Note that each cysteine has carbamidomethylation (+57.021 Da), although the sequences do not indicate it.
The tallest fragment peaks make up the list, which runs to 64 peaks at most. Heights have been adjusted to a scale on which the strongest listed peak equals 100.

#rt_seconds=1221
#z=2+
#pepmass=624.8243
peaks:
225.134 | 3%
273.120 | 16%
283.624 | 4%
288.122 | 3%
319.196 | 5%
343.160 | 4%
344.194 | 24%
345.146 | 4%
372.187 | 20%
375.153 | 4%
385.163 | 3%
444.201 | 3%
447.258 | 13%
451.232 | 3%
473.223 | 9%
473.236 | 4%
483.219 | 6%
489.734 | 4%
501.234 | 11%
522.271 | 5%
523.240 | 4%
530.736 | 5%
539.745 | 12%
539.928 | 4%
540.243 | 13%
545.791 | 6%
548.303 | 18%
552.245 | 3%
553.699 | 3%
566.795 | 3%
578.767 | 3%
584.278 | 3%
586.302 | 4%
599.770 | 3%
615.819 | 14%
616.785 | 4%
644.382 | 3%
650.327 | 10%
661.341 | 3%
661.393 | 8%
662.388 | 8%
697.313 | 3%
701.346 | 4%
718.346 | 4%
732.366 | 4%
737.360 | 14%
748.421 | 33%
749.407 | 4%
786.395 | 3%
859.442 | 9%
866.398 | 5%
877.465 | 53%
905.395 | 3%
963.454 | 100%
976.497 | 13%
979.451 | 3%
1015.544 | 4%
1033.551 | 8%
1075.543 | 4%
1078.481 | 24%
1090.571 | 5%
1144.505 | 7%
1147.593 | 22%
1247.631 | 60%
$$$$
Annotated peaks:
m/z 319.196: y3
m/z 447.258: y4
m/z 548.303: y5
m/z 661.393: y6
m/z 748.421: y7
m/z 877.465: y8
m/z 1033.551: y10
m/z 1090.571: y11
m/z 545.791: y11^2
m/z 1147.593: y12
m/z 273.120: b4
m/z 372.187: b5
m/z 501.234: b6
m/z 701.346: b8
m/z 859.442: y8-18
m/z 1015.544: y10-18
m/z 483.219: b6-18
m/z 344.194: a5
m/z 473.236: a6
m/z 615.819: prec-18^2
m/z 343.160: internal GGVE
Assignment: TGGGVESLTQATK
Confidence in the match: 99%
Runners-up: -
Modifications: none
Molecular formula: C51H89N15O21
Monoisotopic mass: 1247.6357 Da
Backbone bonds with an ion: 10 of 12
Protein: Efflux pump membrane transporter (BruAb1_0318, Q57F66)
Protein positions: 685-697
Organism: Brucella abortus
Measured neutral mass: 1247.634 Da
Order not fixed by the main ion series: A11-K13

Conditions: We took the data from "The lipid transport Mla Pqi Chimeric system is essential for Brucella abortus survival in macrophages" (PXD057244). The material is from Brucella abortus. The study characterises Mpc, a lipid transport complex with homology to the Mla and Pqi systems, in Brucella abortus, looking at its roles in envelope stress tolerance, macrophage survival and outer membrane vesicle lipid composition. This proteomics dataset is a Strep-tag pull-down of MpcA from a strain carrying chromosomal MpcA-StrepTag, used to identify its interaction partners. The sample: material: cell lysate; extract: Strep-tag affinity pull-down of MpcA (MagStrep XT beads). Peptides were generated by digestion with trypsin. Tandem mass spectra were obtained on timsTOF Pro.